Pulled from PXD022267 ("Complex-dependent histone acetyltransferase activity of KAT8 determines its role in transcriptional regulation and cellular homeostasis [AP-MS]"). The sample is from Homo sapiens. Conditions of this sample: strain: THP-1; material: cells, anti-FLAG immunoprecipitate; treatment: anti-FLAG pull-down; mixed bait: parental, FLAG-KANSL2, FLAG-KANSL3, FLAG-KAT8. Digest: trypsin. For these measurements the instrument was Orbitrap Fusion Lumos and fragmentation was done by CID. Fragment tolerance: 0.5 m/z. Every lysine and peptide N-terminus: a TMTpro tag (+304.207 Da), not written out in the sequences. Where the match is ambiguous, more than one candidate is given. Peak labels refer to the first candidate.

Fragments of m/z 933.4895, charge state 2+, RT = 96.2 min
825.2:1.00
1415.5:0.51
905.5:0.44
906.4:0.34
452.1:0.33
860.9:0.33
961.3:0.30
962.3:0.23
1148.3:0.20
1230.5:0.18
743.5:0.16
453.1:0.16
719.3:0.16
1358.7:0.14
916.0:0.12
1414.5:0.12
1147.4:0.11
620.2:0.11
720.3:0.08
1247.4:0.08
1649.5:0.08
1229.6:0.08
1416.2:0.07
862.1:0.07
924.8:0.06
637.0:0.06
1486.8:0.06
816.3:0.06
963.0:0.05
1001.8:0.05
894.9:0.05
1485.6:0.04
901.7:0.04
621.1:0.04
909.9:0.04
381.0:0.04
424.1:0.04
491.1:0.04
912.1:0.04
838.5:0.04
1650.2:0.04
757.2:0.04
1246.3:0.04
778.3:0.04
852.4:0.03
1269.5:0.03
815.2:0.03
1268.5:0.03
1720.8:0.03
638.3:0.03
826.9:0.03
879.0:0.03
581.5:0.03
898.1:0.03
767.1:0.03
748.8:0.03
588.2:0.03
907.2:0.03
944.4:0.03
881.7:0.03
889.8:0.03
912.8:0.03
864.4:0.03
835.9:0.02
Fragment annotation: 905.5 b6+, 452.1 b1+, 961.3 y8+, 962.3 y8+ isotope, 719.3 b4+, 1414.5 y13+, 1147.4 y10+, 620.2 b3+, 720.3 b4+ isotope, 1229.6 b9+, 1485.6 b11+, 621.1 b3+ isotope, 381.0 y3+, 424.1 a1+, 491.1 y4-H2O+, 944.4 y8-NH3+, 864.4 y7+
Top hit: FPAVGEPNIQQYAQ, 99%
Mods: only the fixed ones; Calculated monoisotopic mass: 1864.9644 Da; Explained intensity: 32%; Bond coverage: 7 of 13; Protein's organism: Homo sapiens; Observed mass: 1864.964 Da; Peptide ends: one end was not made by the enzyme